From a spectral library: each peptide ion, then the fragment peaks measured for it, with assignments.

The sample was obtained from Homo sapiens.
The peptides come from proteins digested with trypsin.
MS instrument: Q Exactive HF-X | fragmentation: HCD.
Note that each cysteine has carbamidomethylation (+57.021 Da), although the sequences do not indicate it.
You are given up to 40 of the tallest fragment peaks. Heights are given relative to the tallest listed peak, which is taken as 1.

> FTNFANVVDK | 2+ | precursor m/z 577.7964
110.071 | 0.06
120.081 | 1.00 [imm F]
129.102 | 0.09 [y1-H2O+]
130.086 | 0.04 [y1-NH3+]
136.076 | 0.35
147.113 | 0.11 [y1+]
159.091 | 0.07
171.149 | 0.11 [internal-VV-CO]
176.107 | 0.39
186.090 | 0.08
199.144 | 0.05 [internal-VV]
216.099 | 0.06 [internal-TN]
221.128 | 0.40 [a2+]
223.108 | 0.06
231.114 | 0.11 [b2-H2O+]
234.124 | 0.07
249.123 | 0.19 [b2+]
262.142 | 0.13 [y2+]
285.156 | 0.06 [internal-ANV]
302.428 | 0.07
316.129 | 0.05
333.155 | 0.06 [internal-NFA]
345.156 | 0.07 [b3-H2O+]
355.070 | 0.10
361.208 | 0.15 [y3+]
363.166 | 0.05 [b3+]
432.226 | 0.05 [internal-FANV]
447.200 | 0.05 [internal-NFAN]
460.276 | 0.07 [y4+]
529.241 | 0.05
546.268 | 0.07
574.321 | 0.16 [y5+]
645.355 | 0.29 [y6+]
666.835 | 0.04
792.424 | 0.24 [y7+]
876.409 | 0.04
889.443 | 0.07 [y8-NH3+]
906.467 | 0.37 [y8+]
989.495 | 0.05 [y9-H2O+]
1007.514 | 0.12 [y9+]
Confidence in the match: 99%

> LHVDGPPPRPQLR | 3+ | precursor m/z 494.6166
110.072 | 0.18 [imm H]
120.081 | 0.27
129.102 | 0.29
130.086 | 0.04
147.113 | 0.05
166.061 | 0.13
173.128 | 0.06
175.119 | 0.12 [y1+]
181.096 | 0.03
182.129 | 0.04
198.087 | 0.06
201.124 | 0.11
209.140 | 0.07 [internal-HV-CO]
216.098 | 0.11
216.134 | 0.03
223.154 | 0.10 [a2+]
234.123 | 0.12
234.146 | 0.10
237.134 | 0.07 [internal-HV]
251.150 | 0.37 [b2+]
279.171 | 0.07
283.176 | 0.08
301.187 | 0.06
307.142 | 0.06
311.172 | 0.13
350.217 | 0.05 [b3+]
454.209 | 0.03
456.921 | 0.39 [y12+++]
480.790 | 0.05 [y8++]
509.301 | 1.00 [y9++]
509.389 | 0.03
566.815 | 0.37 [y10++]
607.339 | 0.05 [y11-H2O++]
616.349 | 0.59 [y11++]
678.370 | 0.03
684.877 | 0.04 [y12++]
688.313 | 0.05
749.442 | 0.03 [y6-NH3+]
846.493 | 0.06 [y7-NH3+]
966.442 | 0.17
Confidence in the match: 99%